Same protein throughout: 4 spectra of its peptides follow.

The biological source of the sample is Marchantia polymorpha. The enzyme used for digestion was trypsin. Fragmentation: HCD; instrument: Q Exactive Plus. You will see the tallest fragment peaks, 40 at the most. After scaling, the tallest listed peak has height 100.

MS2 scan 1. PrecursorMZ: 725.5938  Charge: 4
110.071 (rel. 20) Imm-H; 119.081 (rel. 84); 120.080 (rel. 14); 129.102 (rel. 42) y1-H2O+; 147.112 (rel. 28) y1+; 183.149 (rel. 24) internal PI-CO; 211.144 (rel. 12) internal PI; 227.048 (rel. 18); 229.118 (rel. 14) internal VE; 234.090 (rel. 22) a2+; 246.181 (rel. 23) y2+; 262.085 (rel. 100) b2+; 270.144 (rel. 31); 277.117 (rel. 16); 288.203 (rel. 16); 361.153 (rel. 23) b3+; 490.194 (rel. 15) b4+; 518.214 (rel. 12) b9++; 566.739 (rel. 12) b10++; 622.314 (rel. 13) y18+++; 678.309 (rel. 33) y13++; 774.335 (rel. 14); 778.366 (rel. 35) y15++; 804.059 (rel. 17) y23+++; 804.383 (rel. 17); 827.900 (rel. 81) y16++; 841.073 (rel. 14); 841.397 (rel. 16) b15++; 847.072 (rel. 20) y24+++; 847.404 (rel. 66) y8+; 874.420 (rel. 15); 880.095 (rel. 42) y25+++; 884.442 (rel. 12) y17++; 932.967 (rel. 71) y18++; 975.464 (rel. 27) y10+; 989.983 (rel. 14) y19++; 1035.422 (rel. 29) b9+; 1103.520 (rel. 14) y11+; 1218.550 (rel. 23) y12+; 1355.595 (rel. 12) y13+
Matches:
1. TC[Carbamidomethyl]VEMGDKNPIVSIHDQGAGGNC[Carbamidomethyl]NVVK: 0.99

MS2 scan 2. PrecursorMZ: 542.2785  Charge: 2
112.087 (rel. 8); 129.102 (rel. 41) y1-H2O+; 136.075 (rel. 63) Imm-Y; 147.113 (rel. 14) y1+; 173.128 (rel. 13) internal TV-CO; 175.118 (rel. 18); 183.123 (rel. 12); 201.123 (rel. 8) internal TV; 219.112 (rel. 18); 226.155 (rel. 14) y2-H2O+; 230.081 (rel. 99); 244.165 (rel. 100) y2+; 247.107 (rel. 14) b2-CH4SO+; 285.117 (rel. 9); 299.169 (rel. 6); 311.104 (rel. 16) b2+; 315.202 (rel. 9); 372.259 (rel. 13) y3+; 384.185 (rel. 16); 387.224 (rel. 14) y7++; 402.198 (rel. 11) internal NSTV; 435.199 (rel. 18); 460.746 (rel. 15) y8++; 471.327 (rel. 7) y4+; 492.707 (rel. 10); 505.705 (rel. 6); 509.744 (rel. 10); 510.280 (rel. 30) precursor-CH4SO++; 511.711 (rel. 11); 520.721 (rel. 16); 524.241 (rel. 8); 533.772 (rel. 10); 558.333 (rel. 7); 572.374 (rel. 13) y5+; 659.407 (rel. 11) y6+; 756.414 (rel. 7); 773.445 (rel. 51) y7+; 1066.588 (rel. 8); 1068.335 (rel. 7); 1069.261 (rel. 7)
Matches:
1. YM[Oxidation]NSTVKPK: 0.99

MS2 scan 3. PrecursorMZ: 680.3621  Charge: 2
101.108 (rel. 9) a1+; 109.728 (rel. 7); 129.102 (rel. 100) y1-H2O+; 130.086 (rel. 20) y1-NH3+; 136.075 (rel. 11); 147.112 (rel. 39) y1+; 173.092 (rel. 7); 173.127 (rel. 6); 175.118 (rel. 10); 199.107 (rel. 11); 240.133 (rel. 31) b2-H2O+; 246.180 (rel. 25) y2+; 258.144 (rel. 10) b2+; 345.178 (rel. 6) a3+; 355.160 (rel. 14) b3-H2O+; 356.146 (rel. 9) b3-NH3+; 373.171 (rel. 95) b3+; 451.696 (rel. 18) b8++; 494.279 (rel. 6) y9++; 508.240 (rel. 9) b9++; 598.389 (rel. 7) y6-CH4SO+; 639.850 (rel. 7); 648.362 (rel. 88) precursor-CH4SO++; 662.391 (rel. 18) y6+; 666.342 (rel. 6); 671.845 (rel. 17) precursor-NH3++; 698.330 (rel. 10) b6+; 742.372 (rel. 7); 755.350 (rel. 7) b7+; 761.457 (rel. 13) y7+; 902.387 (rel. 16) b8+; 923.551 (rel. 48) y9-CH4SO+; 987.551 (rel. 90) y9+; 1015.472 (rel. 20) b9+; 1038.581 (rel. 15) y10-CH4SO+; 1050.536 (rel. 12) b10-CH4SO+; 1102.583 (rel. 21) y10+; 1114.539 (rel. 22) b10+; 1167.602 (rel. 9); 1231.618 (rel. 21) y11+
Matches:
1. KEDPEVGM[Oxidation]LVVK: 0.99

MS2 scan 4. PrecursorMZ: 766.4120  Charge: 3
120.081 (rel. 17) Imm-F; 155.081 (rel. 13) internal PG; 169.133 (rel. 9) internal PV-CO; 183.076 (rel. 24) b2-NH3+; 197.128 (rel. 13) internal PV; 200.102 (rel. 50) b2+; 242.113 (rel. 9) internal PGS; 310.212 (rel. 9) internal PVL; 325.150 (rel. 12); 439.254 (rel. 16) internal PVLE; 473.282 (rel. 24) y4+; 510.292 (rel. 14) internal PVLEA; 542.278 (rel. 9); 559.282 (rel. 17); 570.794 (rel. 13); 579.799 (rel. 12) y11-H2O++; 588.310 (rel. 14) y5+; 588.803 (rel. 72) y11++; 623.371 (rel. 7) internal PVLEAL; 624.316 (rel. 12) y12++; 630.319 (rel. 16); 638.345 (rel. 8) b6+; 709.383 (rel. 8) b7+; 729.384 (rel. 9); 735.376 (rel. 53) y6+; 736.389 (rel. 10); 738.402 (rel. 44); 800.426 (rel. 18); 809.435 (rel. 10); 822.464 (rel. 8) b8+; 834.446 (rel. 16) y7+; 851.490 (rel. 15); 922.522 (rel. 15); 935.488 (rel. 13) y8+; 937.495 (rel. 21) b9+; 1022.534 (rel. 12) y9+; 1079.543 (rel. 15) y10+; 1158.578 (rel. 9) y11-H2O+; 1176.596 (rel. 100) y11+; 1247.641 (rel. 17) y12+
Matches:
1. AQPVLEALDIAPGSTVFDALNR: 0.99

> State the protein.
phosphoribosylformylglycinamidine synthase (AXG93_2015s1190, A0A176W4C9).

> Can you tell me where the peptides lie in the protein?
KEDPEVGMLVVK (551-562), TCVEMGDKNPIVSIHDQGAGGNCNVVK (611-637), AQPVLEALDIAPGSTVFDALNR (752-773), YMNSTVKPK (1162-1170).

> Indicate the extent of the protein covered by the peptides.
70 of the 1440 residues, or 5%.